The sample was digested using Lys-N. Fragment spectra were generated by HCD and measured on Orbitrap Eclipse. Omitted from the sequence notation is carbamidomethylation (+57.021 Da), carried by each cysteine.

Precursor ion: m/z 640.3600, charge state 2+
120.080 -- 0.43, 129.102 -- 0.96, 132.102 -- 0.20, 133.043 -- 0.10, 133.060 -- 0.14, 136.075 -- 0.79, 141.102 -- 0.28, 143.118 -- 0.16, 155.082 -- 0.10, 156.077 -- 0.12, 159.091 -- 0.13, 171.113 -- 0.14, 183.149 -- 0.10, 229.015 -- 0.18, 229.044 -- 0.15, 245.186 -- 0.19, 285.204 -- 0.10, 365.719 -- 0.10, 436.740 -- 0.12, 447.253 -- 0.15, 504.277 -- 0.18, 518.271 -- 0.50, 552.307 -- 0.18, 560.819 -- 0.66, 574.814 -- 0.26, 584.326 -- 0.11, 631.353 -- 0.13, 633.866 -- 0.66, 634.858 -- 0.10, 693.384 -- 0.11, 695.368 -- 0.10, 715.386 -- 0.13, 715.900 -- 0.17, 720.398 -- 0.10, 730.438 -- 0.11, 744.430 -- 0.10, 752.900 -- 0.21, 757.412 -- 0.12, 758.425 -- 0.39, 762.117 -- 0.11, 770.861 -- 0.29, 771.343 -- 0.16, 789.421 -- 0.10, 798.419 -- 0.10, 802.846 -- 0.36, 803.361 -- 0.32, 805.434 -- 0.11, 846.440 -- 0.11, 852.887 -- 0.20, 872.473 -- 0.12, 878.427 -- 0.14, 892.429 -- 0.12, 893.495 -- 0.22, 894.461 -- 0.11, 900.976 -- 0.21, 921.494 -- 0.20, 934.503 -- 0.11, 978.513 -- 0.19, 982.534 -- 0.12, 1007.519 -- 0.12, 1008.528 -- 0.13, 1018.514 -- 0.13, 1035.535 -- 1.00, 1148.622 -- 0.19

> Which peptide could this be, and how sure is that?
KRTPFGAYGGLL
ID confidence: 0.99

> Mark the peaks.
120.080 -> immonium F, 132.102 -> y1+, 136.075 -> immonium Y, 245.186 -> y2+, 285.204 -> b2+, 518.271 -> b10++, 574.814 -> b11++, 631.353 -> prec-H2O++, 730.438 -> a7+, 758.425 -> b7+, 893.495 -> a8+, 894.461 -> y9+, 921.494 -> b8+, 978.513 -> b9+, 1018.514 -> b10-NH3+, 1035.535 -> b10+, 1148.622 -> b11+